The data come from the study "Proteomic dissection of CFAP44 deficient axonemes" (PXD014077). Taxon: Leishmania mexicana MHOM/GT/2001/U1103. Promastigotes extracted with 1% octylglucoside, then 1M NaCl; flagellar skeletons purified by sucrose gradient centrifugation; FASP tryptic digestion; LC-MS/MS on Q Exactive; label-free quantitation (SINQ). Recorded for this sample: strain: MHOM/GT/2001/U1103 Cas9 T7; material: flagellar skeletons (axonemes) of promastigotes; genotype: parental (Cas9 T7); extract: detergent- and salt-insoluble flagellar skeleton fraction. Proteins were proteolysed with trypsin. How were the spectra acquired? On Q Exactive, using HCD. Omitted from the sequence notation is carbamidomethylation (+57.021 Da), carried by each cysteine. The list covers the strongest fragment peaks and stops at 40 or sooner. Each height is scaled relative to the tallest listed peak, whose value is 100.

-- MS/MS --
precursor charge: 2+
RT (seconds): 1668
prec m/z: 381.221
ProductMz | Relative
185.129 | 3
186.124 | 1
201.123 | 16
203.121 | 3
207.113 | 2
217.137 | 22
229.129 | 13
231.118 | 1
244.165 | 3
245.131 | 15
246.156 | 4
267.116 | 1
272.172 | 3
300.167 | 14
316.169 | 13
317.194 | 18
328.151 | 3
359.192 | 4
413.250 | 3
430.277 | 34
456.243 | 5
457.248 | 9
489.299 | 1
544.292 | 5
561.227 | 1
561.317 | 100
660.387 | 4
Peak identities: {"y5": 561.317, "y4": 430.277, "internal ML-CO": 217.137, "y3": 317.194, "b2": 201.123, "internal ML": 245.131, "y3-NH3": 300.167, "internal MLA": 316.169, "y2-NH3": 229.129, "y5-NH3": 544.292, "y6": 660.387, "y2": 246.156, "y4-NH3": 413.250, "internal LA": 185.129, "internal VM-CO": 203.121, "internal VM": 231.118}
Candidate peptides:
#1 TVMLAAR (prob. 0.99)
Modified residues: none
Elemental formula: C32H60N10O9S
Calculated monoisotopic mass: 760.4265 Da
Explained intensity: 89%
Cleavages seen: 5 of 6
Measured neutral mass: 760.427 Da